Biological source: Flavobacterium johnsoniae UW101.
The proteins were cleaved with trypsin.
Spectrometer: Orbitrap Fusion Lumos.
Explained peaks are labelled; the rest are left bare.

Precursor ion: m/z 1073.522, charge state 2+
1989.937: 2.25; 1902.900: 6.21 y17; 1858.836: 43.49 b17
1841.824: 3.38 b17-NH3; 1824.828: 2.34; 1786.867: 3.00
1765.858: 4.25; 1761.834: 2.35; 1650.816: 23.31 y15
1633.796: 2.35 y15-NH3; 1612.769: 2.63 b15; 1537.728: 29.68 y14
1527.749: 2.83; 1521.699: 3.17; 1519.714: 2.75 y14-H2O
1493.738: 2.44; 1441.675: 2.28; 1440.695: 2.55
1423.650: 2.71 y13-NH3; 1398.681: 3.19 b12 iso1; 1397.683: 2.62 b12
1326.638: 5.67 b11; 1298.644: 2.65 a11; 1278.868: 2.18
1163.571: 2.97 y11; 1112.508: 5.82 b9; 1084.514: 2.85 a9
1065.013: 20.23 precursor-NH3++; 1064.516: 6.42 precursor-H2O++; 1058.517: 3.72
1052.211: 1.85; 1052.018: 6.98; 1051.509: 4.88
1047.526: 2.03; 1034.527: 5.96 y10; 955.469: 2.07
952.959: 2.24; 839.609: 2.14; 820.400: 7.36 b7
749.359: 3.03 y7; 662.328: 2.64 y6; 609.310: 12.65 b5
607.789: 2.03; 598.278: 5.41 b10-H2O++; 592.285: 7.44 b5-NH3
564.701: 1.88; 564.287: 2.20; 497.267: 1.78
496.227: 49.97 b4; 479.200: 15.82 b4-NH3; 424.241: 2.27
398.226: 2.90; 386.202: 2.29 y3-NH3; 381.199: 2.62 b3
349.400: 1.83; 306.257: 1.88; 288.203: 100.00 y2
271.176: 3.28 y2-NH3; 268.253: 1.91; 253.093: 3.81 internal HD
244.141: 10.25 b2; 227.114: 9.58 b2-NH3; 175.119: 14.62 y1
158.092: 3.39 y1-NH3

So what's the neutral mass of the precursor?
Neutral mass = 2 × (m/z − 1.00728) = 2145.029 Da.

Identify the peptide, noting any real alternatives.
SRHDLPNYETIASAGMDLR
Match confidence: secure

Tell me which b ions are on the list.
b2, b3, b4, b5, b7, b9, b11, b12, b15 and b17.